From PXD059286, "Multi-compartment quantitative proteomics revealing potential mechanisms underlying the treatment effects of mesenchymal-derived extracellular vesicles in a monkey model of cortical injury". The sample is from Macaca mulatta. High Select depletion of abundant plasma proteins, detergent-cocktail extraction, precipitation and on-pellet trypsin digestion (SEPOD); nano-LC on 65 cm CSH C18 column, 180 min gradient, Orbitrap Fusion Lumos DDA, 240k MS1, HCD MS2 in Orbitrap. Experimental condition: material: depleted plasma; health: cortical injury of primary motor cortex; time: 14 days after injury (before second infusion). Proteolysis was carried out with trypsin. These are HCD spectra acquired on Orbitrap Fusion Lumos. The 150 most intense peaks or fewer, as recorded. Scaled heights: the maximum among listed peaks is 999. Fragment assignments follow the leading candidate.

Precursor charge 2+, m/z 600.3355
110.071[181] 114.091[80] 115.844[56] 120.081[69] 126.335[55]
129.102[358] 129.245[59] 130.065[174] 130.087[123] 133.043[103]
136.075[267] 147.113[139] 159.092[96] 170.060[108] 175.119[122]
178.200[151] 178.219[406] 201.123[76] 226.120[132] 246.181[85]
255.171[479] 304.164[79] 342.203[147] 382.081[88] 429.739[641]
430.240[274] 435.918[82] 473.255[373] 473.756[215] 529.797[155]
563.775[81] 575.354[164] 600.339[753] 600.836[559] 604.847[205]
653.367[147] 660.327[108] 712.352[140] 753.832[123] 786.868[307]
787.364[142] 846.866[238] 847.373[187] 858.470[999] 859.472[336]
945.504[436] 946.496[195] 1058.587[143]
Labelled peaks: y1 +K at 147.113, y2 +V at 246.181, y5 +KSN at 575.354, y8 +PAD at 858.470, y8(2+) at 429.739, y9 +S at 945.504, y9(2+) at 473.255, y10 +L at 1058.587, y10(2+) at 529.797, b2 +[Acetyl]-VL at 255.171, b3 +S at 342.203, y1-H2O at 129.102, y1-NH3 at 130.087, a1 at 114.091, precursor(2+) at 600.339, internal-LS at 201.123, y8(2+) M+1 at 430.240, y9(2+) M+1 at 473.756, precursor(2+) M+1 at 600.836, y8 M+1 at 859.472
Candidate: [Acetyl]-VLSPADKSNVK
Match confidence: 99%
Alternative assignments: none in contention
Elemental formula: C52H90N14O18 | Mass error: +0.6 ppm | Residues whose order the peaks leave open: P4-D6, K7-N9